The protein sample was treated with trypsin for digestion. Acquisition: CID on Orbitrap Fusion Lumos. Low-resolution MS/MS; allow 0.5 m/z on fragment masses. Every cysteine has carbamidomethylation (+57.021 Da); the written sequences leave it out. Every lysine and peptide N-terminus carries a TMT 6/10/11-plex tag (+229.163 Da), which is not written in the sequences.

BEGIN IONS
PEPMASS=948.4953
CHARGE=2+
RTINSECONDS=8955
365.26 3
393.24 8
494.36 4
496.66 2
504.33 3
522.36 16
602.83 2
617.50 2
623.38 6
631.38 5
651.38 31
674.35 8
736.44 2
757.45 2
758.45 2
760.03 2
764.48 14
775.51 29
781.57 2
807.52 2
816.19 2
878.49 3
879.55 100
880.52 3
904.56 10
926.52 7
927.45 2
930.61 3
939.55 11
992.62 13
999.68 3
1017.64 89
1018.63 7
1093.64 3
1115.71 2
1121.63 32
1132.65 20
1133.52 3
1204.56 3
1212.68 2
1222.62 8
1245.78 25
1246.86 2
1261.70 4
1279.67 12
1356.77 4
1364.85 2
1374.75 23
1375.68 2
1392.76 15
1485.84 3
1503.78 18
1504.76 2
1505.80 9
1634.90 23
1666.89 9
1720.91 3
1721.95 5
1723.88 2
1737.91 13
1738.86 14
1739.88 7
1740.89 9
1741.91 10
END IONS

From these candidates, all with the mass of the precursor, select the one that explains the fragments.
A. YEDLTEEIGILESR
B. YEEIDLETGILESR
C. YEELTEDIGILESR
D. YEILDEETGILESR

Result: B, YEEIDLETGILESR. Matched b and y ions stand at 13 for A, 24 for B, 18 for C and 19 for D.

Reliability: near certain
Identified fragments: 365.26 [a1], 393.24 [b1], 494.36 [a2], 522.36 [b2], 617.50 [y5], 651.38 [b3], 674.35 [y6], 736.44 [a4], 757.45 [y7-H2O], 764.48 [b4], 775.51 [y7], 879.55 [b5], 880.52 [b5 isotope], 904.56 [y8], 939.55 [p-H2O++], 992.62 [b6], 999.68 [y9-H2O], 1017.64 [y9], 1018.63 [y9 isotope], 1093.64 [a7], 1115.71 [y10-NH3], 1121.63 [b7], 1132.65 [y10], 1133.52 [y10 isotope], 1204.56 [b8-H2O], 1222.62 [b8], 1245.78 [y11], 1246.86 [y11 isotope], 1261.70 [b9-H2O], 1279.67 [b9], 1356.77 [y12-H2O], 1374.75 [y12], 1375.68 [y12 isotope], 1392.76 [b10], 1485.84 [y13-H2O], 1503.78 [y13], 1504.76 [y13 isotope], 1505.80 [b11], 1634.90 [b12], 1721.95 [b13]